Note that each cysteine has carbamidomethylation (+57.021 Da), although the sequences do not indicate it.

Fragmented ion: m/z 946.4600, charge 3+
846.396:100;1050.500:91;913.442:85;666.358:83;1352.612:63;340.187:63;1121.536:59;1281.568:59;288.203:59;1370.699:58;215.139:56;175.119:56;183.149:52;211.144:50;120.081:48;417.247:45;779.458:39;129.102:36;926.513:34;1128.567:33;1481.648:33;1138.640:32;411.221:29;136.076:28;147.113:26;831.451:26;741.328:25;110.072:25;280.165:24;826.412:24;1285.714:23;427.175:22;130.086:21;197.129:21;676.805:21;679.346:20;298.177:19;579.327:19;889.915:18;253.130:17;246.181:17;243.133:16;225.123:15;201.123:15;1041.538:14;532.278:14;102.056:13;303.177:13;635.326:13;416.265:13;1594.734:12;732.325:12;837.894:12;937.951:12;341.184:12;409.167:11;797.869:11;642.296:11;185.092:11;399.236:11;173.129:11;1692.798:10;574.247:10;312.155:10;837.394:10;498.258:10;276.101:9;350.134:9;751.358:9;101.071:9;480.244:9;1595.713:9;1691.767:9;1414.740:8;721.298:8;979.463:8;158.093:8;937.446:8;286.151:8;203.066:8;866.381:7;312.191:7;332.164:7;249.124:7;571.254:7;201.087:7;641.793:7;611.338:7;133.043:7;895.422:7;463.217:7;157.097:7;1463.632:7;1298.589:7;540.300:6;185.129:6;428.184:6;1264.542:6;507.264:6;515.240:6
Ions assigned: y1 175.12, y2 288.20, y3 417.25, y4 532.28, y5 679.35, y6 826.41, y7 913.44, y8 1050.50, y9 1121.54, y10 1281.57, y11 1352.61, y11 2+ 676.81, y12 1481.65, y12 2+ 741.33, y13 1594.73, y13 2+ 797.87, y14 2+ 846.40, b2 243.13, y1-NH3 158.09, y3-H2O 399.24, y4-NH3 515.24, y7-H2O 895.42, y10-NH3 1264.54, y12-H2O 1463.63, y12-H2O 2+ 732.33, y14-H2O 2+ 837.39, b2-H2O 225.12, a2 215.14, internal PL-CO 183.15, internal EA 201.09, internal PL 211.14, internal LTP 312.19, internal PLE 340.19, internal PLEA 411.22, internal YTPT 463.22, internal PLEAC 571.25, internal PLEACA 642.30, imm. E 102.06, imm. H 110.07, imm. F 120.08, imm. C(cam) 133.04, imm. Y 136.08, y14-H2O 2+ iso1 837.89
Assignment: LEYTPTARLTPLEACAHSFFDELR 0.90
Chemical formula: C127H193N33O39S; Explained intensity: 59%; Cleavages seen: 15 of 23; Taxon: Homo sapiens

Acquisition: Organism of origin: Homo sapiens. The sample: material: ejaculated spermatozoa. The method of fragmentation was HCD.